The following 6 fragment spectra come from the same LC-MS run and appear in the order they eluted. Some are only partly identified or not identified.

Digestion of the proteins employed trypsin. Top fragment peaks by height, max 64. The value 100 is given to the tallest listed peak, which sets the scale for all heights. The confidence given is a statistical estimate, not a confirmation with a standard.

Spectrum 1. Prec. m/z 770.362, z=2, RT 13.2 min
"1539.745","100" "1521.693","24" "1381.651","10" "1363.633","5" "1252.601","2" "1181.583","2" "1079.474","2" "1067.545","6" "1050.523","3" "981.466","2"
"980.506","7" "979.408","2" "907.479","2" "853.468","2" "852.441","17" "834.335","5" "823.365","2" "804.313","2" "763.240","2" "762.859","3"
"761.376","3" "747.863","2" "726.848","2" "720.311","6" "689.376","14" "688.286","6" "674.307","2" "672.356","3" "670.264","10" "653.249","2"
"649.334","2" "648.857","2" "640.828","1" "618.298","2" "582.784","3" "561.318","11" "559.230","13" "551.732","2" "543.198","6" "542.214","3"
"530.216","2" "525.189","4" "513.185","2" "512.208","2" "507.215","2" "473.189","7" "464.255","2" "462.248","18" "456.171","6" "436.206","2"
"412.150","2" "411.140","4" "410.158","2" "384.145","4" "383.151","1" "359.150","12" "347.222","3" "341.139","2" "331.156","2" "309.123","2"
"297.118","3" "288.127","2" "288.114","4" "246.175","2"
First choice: SAEANSQYQVDTVK
Confidence: 99%
Next best: nothing close
Molecular formula: C64H102N18O26
Theoretical neutral mass: 1538.7213 Da
Fragment annotation: y3 (347.22), y4 (462.25), y5 (561.32), y6 (689.38), y7 (852.44), y8 (980.51), y9 (1067.55), y10 (1181.58), y11 (1252.60), y12 (1381.65), y13^2 (726.85), b3 (288.11), b4 (359.15), b5 (473.19), b7 (688.29), b9 (979.41), y6-17 (672.36), y9-17 (1050.52), y10-17^2 (582.78), y11-17^2 (618.30), y12-18 (1363.63), b4-18 (341.14), b5-17 (456.17), b6-18 (542.21), b6-17 (543.20), b7-18 (670.26), b8-17 (834.34), precursor-18^2 (761.38), int(SQYQ) (507.22)

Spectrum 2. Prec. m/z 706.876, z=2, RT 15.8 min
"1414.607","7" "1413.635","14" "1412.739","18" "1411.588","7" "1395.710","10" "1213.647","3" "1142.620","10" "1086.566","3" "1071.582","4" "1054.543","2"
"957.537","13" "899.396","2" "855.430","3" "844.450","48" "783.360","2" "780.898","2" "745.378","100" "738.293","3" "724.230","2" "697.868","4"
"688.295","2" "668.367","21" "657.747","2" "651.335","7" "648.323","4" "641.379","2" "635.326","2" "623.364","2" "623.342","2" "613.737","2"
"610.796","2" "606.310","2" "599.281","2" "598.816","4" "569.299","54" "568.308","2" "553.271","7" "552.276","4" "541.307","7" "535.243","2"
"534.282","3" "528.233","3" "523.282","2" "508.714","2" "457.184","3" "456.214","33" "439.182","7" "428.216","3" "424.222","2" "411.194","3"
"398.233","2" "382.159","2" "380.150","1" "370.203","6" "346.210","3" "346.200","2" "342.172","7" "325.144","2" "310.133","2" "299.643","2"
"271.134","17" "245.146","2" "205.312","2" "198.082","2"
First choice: (cam)-AAAANIVPNSTGAAK
Confidence: 70%
Next best: nothing close
Fragment annotation: y4 (346.21), y6 (534.28), y7 (648.32), y8 (745.38), y9 (844.45), y10 (957.54), y11 (1071.58), y12 (1142.62), y13 (1213.65), b3 (271.13), b4 (342.17), b5 (456.21), b6 (569.30), b7 (668.37), y11-17 (1054.54), y13-17^2 (598.82), b5-17 (439.18), b6-17 (552.28), b7-17 (651.34), a6 (541.31), precursor-18^2 (697.87), precursor (1412.74), int(AANI) (370.20)

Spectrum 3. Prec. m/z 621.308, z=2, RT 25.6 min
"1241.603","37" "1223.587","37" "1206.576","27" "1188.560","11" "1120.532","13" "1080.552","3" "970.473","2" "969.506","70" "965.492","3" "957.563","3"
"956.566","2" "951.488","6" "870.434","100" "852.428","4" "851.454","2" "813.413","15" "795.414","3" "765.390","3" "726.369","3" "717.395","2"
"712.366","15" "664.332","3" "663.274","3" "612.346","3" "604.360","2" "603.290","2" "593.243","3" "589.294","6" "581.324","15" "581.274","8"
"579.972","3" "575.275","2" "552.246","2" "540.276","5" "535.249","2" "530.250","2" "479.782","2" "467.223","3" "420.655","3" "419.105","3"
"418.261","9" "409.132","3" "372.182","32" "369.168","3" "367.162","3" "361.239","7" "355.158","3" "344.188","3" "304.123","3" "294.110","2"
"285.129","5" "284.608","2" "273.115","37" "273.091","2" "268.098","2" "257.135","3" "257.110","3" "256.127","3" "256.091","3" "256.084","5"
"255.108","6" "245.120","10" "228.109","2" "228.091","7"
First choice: (cam)-SQVGTMYGTLK
Confidence: 65%
Next best: nothing close
Fragment annotation: y3 (361.24), y4 (418.26), y5 (581.32), y6 (712.37), y7 (813.41), y8 (870.43), y9 (969.51), b2 (273.12), b3 (372.18), b5 (530.25), y7-18 (795.41), y8-18 (852.43), y9-18 (951.49), y10-17 (1080.55), y10-18^2 (540.28), b2-18 (255.11), b2-17 (256.09), b3-17 (355.16), a2 (245.12), a3 (344.19), precursor (1241.60)

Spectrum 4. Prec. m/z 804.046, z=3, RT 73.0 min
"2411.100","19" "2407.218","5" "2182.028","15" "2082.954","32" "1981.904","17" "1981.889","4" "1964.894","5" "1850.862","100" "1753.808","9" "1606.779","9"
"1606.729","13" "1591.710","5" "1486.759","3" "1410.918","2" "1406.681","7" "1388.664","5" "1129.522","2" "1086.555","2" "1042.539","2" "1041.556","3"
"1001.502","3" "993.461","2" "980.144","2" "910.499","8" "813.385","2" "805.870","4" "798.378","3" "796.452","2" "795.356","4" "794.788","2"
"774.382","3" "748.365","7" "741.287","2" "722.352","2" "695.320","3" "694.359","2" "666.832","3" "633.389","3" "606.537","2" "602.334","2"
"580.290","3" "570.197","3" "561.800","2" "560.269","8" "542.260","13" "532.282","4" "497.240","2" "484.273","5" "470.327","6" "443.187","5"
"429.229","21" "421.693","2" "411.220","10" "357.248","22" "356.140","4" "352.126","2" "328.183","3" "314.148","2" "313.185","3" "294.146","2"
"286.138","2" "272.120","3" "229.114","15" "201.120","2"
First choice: VEVTMPEEYMGDVIGD(me)VNSRR
Confidence: 15%
Next best: VEVTMPEEYMGD(me)VIGDVNSRR (15%)
Fragment annotation (first sequence): y4 (532.28), y12^2 (666.83), y13^2 (748.37), y15 (1753.81), y16 (1850.86), y17 (1981.90), y18 (2082.95), y19 (2182.03), b2 (229.11), b3 (328.18), b4 (429.23), b5 (560.27), y14-18 (1606.78), y17-17 (1964.89), b4-18 (411.22), b5-18 (542.26), a2 (201.12), precursor-17^3 (798.38), int(GDV) (272.12), int(GD(me)V) (286.14), int(PEE) (356.14)

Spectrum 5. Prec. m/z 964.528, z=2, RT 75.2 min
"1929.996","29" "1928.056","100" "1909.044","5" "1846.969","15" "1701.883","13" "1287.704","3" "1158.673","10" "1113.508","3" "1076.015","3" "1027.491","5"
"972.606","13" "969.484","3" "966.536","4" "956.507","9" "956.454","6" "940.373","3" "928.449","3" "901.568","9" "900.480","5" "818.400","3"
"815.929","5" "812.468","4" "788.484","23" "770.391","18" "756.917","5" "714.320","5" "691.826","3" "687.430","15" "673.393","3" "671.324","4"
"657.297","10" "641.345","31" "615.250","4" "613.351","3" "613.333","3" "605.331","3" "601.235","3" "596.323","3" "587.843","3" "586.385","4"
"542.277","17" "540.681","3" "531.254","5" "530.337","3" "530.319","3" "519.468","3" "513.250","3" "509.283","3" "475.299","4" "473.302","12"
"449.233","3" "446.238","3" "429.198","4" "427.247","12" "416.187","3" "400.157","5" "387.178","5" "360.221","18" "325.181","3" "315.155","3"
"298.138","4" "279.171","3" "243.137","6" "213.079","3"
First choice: IIAEDVEGEALTTLIVNK
Confidence: 99%
Next best: nothing close
Molecular formula: C85H146N20O30
Theoretical neutral mass: 1927.0514 Da
Fragment annotation: y3 (360.22), y4 (473.30), y5 (586.39), y6 (687.43), y7 (788.48), y8 (901.57), y9 (972.61), y11 (1158.67), y12 (1287.70), y15^2 (815.93), y16 (1701.88), b4 (427.25), b5 (542.28), b6 (641.35), b7 (770.39), b9 (956.45), b10 (1027.49), a6 (613.35), precursor (1928.06), int(IAED) (429.20)

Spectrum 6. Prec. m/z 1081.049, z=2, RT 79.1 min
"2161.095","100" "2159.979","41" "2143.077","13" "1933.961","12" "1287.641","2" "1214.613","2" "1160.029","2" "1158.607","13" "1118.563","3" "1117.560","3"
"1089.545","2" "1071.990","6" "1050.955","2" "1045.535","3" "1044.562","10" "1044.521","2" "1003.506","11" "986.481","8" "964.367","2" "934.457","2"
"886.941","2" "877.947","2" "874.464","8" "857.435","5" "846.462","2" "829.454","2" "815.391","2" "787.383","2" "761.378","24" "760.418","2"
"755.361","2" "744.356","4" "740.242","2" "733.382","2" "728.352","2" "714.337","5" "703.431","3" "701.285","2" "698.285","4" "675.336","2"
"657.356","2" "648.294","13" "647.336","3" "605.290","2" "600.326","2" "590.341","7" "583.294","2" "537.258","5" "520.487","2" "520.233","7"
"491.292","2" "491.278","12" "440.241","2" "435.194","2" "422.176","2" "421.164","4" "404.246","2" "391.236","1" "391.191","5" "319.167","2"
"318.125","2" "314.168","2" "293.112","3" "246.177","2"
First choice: no reliable match